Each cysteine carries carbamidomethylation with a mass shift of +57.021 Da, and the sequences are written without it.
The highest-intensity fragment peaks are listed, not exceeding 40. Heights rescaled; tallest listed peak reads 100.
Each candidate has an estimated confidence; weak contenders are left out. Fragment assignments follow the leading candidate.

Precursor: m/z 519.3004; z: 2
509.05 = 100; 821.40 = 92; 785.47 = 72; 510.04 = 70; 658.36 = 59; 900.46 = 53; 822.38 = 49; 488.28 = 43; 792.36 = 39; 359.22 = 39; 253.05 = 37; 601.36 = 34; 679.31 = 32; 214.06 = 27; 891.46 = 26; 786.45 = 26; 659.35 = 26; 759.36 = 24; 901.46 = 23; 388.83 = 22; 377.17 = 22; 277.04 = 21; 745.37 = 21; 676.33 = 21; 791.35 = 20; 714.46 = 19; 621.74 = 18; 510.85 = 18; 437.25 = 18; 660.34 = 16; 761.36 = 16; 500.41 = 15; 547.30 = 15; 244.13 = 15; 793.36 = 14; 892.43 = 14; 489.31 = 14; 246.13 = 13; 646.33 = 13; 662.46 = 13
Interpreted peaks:
246.13: y2
359.22: y3
488.28: y4
601.36: y5
714.46: y6
785.47: y7
900.46: y8
253.05: b2
437.25: b4
679.31: b6
792.36: b7
891.46: b8
489.31: y4 iso1
786.45: y7 iso1
793.36: b7 iso1
892.43: b8 iso1
901.46: y8 iso1
Hits:
* HDAIIELVK [very strong, 99%]
Modified residues: none
Molecular formula: C47H80N12O14
Calculated monoisotopic mass: 1036.5917 Da
Matched intensity: 42%
Bond coverage: 8 of 8

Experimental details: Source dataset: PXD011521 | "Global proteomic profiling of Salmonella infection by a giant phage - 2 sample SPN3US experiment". The proteins had been digested by trypsin. Spectra were acquired on LTQ Orbitrap Velos. Expect fragment mass errors of up to 0.5 m/z.